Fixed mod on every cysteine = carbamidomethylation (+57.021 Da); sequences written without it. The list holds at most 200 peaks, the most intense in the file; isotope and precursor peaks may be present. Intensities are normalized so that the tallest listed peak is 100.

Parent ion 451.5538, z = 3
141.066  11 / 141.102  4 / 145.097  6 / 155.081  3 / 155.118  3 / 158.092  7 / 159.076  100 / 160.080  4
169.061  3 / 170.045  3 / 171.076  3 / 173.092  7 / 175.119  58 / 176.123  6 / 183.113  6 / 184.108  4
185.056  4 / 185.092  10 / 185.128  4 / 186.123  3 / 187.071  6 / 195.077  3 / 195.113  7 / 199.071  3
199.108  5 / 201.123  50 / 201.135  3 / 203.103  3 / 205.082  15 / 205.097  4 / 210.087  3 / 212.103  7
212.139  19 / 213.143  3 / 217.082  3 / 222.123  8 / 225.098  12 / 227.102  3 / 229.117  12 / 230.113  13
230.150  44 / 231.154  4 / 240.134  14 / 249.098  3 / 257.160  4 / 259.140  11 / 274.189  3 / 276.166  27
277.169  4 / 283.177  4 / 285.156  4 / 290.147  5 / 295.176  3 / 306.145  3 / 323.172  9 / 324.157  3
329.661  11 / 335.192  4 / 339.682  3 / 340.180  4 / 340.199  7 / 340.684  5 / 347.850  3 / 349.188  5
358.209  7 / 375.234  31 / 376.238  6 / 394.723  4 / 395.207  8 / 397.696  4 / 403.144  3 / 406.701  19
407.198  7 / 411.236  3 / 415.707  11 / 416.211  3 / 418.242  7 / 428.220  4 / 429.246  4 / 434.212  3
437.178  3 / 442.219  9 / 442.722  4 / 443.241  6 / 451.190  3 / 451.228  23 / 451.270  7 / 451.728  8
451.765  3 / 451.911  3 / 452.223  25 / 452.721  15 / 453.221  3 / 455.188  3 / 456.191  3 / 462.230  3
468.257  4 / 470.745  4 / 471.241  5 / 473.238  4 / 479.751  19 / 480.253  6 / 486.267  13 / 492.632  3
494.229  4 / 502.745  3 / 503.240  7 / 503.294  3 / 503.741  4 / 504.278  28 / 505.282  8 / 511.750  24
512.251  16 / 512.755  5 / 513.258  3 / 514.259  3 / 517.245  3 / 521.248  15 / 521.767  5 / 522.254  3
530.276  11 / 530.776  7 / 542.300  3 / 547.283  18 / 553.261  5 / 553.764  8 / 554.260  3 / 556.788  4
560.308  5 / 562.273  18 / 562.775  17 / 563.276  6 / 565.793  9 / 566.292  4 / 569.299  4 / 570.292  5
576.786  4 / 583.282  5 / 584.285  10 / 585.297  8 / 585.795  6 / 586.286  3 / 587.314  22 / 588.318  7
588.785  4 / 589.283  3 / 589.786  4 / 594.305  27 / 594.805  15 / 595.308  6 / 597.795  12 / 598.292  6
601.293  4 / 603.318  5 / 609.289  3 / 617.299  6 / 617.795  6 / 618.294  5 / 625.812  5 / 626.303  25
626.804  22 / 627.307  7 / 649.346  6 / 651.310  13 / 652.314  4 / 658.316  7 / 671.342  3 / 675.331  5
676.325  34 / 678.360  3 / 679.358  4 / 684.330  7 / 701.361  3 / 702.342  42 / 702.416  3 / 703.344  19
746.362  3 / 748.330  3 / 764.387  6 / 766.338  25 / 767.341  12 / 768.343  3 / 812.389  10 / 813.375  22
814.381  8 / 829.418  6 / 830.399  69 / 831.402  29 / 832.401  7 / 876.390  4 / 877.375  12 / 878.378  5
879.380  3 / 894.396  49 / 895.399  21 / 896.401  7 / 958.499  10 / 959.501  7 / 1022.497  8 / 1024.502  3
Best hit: TGATKQN(deam)M(ox)EVTR, 99%
Calculated mass: 1351.6402 Da
Mass error: -0.4 ppm
Intensity explained: 65%
Bonds covered: 11 of 11
Measured neutral mass: 1351.640 Da
Residues whose order the peaks leave open: none
Assignments: 141.066 b2-H2O; 145.097 int AT-CO; 155.081 int AT-H2O; 158.092 y1-NH3; 159.076 b2; 160.080 b2 M+1; 173.092 int AT; 175.119 y1; 176.123 y1 M+1; 183.113 int VT-H2O; 201.123 int VT; 212.103 b3-H2O; 212.139 int TK-H2O; 213.143 int TK-H2O M+1; 229.117 int EV; 230.113 b3; 230.150 int TK; 231.154 int TK M+1; 257.160 int KQ; 259.140 y2-NH3; 276.166 y2; 277.169 y2 M+1; 285.156 b6-H2O++; 358.209 y3-NH3; 375.234 y3; 376.238 y3 M+1; 429.246 int ATKQ; 473.238 int TKQN(deam); 479.751 y8-CH4SO++; 480.253 y8-CH4SO++ M+1; 486.267 y4-H2O; 502.745 y8-H2O++; 503.240 y8-NH3++; 503.741 y8-NH3++ M+1; 504.278 y4; 505.282 y4 M+1; 511.750 y8++; 512.251 y8++ M+1; 512.755 y8++ M+2; 513.258 y8++ M+3; 530.276 y9-CH4SO++; 530.776 y9-CH4SO++ M+1; 553.764 y9-NH3++; 554.260 y9-NH3++ M+1; 562.273 y9++; 562.775 y9++ M+1; 563.276 y9++ M+2; 565.793 y10-CH4SO++; 566.292 y10-CH4SO++ M+1; 569.299 b6-H2O; 570.292 b6-NH3; 587.314 b6; 588.318 b6 M+1; 588.785 y10-H2O++; 589.283 y10-H2O++ M+1; 589.786 y10-H2O++ M+2; 594.305 y11-CH4SO++; 594.805 y11-CH4SO++ M+1; 595.308 y11-CH4SO++ M+2; 597.795 y10++; 598.292 y10++ M+1; 617.299 y11-H2O++; 617.795 y11-H2O++ M+1; 618.294 y11-H2O++ M+2; 626.303 y11++; 626.804 y11++ M+1; 627.307 y11++ M+2; 651.310 y5; 652.314 y5 M+1; 684.330 b7-H2O; 702.342 b7; 703.344 b7 M+1; 748.330 y6-H2O; 766.338 y6; 767.341 y6 M+1; 768.343 y6 M+2; 830.399 y7-CH4SO; 831.402 y7-CH4SO M+1; 832.401 y7-CH4SO M+2; 876.390 y7-H2O; 877.375 y7-NH3; 878.378 y7-NH3 M+1; 879.380 y7-NH3 M+2; 894.396 y7; 895.399 y7 M+1; 896.401 y7 M+2; 958.499 y8-CH4SO; 959.501 y8-CH4SO M+1; 1022.497 y8

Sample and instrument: Species in the dataset: Homo sapiens and Doryteuthis pealeii. The proteins had been digested by trypsin. Spectra from Orbitrap Exploris 480, fragmentation method HCD.